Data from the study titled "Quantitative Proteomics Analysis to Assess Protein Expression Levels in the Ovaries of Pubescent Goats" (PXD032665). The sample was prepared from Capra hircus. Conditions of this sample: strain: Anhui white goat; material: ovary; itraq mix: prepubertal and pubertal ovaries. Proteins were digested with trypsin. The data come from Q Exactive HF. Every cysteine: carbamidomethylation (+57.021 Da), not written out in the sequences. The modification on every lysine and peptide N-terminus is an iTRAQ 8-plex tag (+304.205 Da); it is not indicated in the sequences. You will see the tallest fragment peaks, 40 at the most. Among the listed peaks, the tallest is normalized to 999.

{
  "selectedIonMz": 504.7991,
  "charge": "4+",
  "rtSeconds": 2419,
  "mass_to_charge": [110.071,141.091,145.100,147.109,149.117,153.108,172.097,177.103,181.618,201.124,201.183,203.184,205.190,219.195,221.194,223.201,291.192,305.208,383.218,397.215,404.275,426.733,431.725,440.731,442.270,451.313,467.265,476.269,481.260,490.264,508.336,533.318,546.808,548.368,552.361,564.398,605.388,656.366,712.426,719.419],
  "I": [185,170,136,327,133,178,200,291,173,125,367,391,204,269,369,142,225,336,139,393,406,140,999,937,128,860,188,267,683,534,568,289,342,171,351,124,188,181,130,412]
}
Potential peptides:
1. HVDHSVLLVGFGK: 99%
Formula: C79[13C]14H150N24[15N]2O23
Calculated monoisotopic mass: 2015.1778 Da
Error: -5.2 ppm
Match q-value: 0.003
Precursor neutral mass: 2015.167 Da
Residues whose order the peaks leave open: V2-D3, L8-V9, G10-F11
Matched peaks: 431.725 [b5-H2O 2+] | 440.731 [b5 2+] | 451.313 [y1] | 481.260 [b6-H2O 2+] | 508.336 [y2] | 490.264 [b6 2+] | 397.215 [b4 2+] | 546.808 [b7 2+] | 110.071 [Imm-H] | 656.366 [b3] | 712.426 [y4] | 442.270 [b1]